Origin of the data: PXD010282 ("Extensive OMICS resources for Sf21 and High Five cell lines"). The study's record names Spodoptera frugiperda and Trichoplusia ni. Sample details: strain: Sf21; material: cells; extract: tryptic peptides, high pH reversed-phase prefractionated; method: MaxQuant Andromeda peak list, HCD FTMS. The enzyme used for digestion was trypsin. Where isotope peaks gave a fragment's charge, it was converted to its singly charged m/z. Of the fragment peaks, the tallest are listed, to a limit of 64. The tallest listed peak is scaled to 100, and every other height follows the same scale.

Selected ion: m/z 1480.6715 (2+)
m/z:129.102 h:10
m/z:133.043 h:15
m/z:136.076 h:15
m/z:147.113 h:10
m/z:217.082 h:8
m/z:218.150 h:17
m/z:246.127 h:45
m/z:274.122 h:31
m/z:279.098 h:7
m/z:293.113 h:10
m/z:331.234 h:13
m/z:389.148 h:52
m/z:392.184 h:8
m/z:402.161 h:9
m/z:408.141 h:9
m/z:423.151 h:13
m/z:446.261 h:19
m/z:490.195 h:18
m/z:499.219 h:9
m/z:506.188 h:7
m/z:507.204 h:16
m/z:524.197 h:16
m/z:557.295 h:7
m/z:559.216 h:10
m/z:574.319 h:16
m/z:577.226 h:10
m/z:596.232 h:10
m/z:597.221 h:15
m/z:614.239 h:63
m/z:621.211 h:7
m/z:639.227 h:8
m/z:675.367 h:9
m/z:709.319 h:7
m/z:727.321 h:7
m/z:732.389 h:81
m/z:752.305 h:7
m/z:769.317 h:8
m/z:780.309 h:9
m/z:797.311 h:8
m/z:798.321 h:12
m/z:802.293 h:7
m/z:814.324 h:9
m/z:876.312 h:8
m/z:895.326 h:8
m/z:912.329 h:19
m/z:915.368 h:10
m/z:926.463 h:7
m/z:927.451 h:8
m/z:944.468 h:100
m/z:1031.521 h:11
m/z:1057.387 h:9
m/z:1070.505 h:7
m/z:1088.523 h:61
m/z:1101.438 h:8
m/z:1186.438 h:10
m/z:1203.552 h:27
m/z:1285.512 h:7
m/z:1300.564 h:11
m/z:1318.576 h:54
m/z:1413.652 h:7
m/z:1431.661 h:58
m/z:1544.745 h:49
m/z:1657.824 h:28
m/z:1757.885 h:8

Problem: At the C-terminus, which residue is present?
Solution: Lysine, i.e. K.

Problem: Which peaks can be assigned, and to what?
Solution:
- y(1), 147.113
- y(2), 218.150
- y(3), 331.234
- y(4), 446.261
- y(5), 574.319
- y(6), 675.367
- y(7), 732.389
- y(9), 944.468
- y(11), 1088.523
- y(12), 1203.552
- y(13), 1318.576
- y(14), 1431.661
- y(15), 1544.745
- y(16), 1657.824
- b(2), 274.122
- b(3), 389.148
- b(4), 490.195
- b(5), 577.226
- b(7), 797.311
- y(1)-H2O, 129.102
- y(5)-NH3, 557.295
- y(9)-H2O, 926.463
- y(11)-H2O, 1070.505
- y(13)-H2O, 1300.564
- y(14)-H2O, 1413.652
- b(5)-H2O, 559.216
- b(9)-H2O, 1057.387
- b(10)-H2O, 1186.438
- b(11)-H2O, 1285.512
- a(1), 133.043
- a(2), 246.127
- a(7), 769.317
- internal-DT, 217.082
- internal-YD, 279.098
- internal-YE, 293.113
- internal-YEV, 392.184
- internal-DGTQ, 402.161
- internal-DYE, 408.141
- internal-SGYD, 423.151
- internal-PDGTQD, 614.239
- imm(Y), 136.076

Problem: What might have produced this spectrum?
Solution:
1. C[Carbamidomethyl]LDTSGYDYEVIIIDDGSPDGTQDIAK, probability 0.99